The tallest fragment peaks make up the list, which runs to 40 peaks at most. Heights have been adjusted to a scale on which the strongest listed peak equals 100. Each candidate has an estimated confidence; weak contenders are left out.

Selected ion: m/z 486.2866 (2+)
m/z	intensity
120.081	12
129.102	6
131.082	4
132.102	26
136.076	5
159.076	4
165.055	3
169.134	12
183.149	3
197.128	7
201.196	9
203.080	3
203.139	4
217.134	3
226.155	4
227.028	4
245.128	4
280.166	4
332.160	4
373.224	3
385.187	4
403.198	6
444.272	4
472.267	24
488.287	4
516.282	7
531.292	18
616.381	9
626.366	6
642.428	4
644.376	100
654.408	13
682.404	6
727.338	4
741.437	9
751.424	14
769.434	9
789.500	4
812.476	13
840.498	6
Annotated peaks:
mz,ion
132.102,y1
203.139,y2
472.267,b4
682.404,b6
769.434,b7
751.424,b7-H2O
444.272,a4
654.408,a6
741.437,a7
120.081,immonium F
Leading candidate: RPAFPLSAL
Reliability: 99%
Monoisotopic mass: 970.5600 Da
Mass error: -1.4 ppm
Share of listed intensity explained: 31%
Backbone bonds with an ion: 4 of 8
Taxon: Homo sapiens
Order taken from the database: R1-F4, P5-L6
Likely co-fragmented peptide: KPFSALPVL [z=2] - b2 226.155, b3 373.224, b5 531.292, b6 644.376, b8 840.498

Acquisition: The biological source of the sample is Homo sapiens. Recorded for this sample: material: lung tumor tissue; clinical group: non-small cell lung carcinoma; extract: MHC class I immunoprecipitation (W6/32), eluted peptides. No enzymatic digestion preceded the measurement of these peptides. The instrument was orbitrap.